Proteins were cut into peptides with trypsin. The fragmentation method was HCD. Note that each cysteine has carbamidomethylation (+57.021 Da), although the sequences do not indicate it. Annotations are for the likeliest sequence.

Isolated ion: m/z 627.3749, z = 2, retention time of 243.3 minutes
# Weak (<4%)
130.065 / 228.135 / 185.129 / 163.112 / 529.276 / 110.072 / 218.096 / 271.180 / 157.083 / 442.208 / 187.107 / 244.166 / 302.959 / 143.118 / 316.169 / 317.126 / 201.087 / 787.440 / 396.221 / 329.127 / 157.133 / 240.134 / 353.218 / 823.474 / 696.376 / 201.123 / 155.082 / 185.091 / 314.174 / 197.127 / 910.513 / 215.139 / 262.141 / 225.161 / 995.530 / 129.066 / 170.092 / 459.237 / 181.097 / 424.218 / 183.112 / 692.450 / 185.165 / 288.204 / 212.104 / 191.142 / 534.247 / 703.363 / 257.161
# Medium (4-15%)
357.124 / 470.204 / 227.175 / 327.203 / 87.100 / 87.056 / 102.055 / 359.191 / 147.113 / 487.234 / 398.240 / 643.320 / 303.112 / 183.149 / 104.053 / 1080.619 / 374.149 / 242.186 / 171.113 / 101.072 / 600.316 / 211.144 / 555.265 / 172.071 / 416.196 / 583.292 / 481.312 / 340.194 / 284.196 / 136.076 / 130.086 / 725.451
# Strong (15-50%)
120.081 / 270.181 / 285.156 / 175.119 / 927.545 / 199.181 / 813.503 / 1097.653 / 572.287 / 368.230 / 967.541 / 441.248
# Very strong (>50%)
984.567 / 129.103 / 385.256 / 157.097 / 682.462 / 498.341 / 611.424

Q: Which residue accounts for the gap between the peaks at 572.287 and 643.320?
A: The residue matching the gap of 71.033 is alanine (A), residue mass 71.037.

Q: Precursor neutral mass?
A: M = (m/z − 1.00728) × 2 = 1252.735 Da.

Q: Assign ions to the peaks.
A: 175.119 -> y1, 288.204 -> y2, 385.256 -> y3, 498.341 -> y4, 611.424 -> y5, 682.462 -> y6, 813.503 -> y7, 927.545 -> y8, 984.567 -> y9, 1097.653 -> y10, 157.097 -> b1, 270.181 -> b2, 327.203 -> b3, 441.248 -> b4, 572.287 -> b5, 643.320 -> b6, 271.180 -> y2-NH3, 368.230 -> y3-NH3, 481.312 -> y4-NH3, 910.513 -> y8-NH3, 967.541 -> y9-NH3, 1080.619 -> y10-NH3, 424.218 -> b4-NH3, 555.265 -> b5-NH3, 129.103 -> a1, 242.186 -> a2, 143.118 -> internal IG-CO, 157.133 -> internal AL-CO, 171.113 -> internal IG, 172.071 -> internal GN, 183.149 -> internal LP-CO, 185.129 -> internal AL, 199.181 -> internal LL-CO, 211.144 -> internal LP, 227.175 -> internal LL, 285.156 -> internal IGN, 303.112 -> internal GNM, 316.169 -> internal MAL, 317.126 -> internal NMA, 374.149 -> internal GNMA, 416.196 -> internal IGNM, 87.056 -> Imm-N, 104.053 -> Imm-M

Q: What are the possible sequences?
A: [+43.0058]-LIGNMALLPIR
How sure: very strong

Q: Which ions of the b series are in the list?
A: b1, b2, b3, b4, b5 and b6.

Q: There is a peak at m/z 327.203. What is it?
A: Ion b3 is the peak at m/z 327.203: the first 3 residues (LIG), charge 1+.

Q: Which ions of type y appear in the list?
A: y1, y2, y3, y4, y5, y6, y7, y8, y9 and y10.

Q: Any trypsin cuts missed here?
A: Zero missed sites.